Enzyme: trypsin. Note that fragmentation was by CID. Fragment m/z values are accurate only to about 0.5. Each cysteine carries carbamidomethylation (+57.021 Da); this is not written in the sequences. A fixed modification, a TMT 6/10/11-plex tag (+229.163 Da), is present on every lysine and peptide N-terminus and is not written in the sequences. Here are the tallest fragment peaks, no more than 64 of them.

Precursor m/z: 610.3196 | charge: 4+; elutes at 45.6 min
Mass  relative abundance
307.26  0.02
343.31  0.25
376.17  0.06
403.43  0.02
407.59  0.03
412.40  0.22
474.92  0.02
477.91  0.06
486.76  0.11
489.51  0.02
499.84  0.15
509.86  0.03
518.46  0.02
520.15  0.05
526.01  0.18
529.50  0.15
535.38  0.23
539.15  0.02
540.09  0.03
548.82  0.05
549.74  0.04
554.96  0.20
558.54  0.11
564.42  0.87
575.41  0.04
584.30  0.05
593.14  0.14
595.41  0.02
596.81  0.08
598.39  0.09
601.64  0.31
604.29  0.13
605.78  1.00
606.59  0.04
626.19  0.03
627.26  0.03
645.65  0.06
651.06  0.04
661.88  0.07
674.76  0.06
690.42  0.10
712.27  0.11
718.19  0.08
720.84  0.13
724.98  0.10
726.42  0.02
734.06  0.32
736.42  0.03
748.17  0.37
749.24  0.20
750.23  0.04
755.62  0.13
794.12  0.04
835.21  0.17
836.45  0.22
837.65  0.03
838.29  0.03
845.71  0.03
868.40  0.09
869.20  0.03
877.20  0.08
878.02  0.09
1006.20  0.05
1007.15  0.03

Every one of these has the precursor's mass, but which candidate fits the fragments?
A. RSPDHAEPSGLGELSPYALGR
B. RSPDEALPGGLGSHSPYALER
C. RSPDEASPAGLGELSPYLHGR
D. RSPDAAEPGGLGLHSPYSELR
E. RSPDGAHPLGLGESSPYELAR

B, sequence RSPDEALPGGLGSHSPYALER. Number of matched b and y ions: 7 for A, 22 for B, 13 for C, 11 for D and 13 for E.

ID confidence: 0.99
Explained peaks: y6 = 748.17 | y7 = 835.21 | y8(2+) = 486.76 | y14(2+) = 720.84 | b4(2+) = 343.31 | b7(2+) = 499.84 | b11(2+) = 661.88 | b12(2+) = 690.42 | b13(2+) = 734.06 | b14(3+) = 535.38 | b15(3+) = 564.42 | b20(3+) = 755.62 | b13-H2O(2+) = 724.98 | b6-NH3 or y17-H2O(2+) = 868.40 | y6 13C = 749.24